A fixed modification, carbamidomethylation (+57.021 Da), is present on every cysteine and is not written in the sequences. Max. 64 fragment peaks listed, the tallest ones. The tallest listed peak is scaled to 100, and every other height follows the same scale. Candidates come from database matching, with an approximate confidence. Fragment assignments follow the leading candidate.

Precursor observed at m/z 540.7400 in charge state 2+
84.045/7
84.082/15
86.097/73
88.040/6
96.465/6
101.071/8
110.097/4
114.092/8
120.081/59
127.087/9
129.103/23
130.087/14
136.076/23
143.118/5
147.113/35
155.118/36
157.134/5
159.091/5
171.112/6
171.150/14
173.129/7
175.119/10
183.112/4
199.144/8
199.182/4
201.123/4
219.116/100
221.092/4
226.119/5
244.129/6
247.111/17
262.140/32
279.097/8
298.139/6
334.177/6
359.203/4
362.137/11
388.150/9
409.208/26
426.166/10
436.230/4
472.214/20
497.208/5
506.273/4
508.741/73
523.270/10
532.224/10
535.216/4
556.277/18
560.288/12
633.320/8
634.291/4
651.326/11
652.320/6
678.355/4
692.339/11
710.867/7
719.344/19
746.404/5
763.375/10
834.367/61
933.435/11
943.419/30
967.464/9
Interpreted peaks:
mz,ion
147.113,y1 +K
262.140,y2 +D
409.208,y3 +F
556.277,y4 +F
719.344,y5 +Y
834.367,y6 +D
933.435,y7 +V
247.111,b2 +M(+15.99)V
362.137,b3 +D
129.103,y1-H2O
130.087,y1-NH3
244.129,y2-H2O
183.112,b2-CH4SO
298.139,b3-CH4SO
219.116,a2
508.741,precursor-CH4SO 2+
532.224,precursor-NH3 2+
279.097,internal DY
426.166,internal DYF
84.082,imm. K-NH3
88.040,imm. D
120.081,imm. F
136.076,imm. Y
Sequence: M(+15.99)VDYFFDK
Confidence: very high, 99%
Theoretical neutral mass: 1079.4634 Da
Mass error: +1.9 ppm
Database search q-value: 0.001
Taxon: Pristionchus pacificus

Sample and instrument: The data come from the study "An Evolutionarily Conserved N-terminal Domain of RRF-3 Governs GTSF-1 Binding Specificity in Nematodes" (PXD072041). Species listed for the study: Caenorhabditis briggsae and Pristionchus pacificus. The digestion used trypsin. Spectra from Q Exactive Plus, fragmentation method HCD.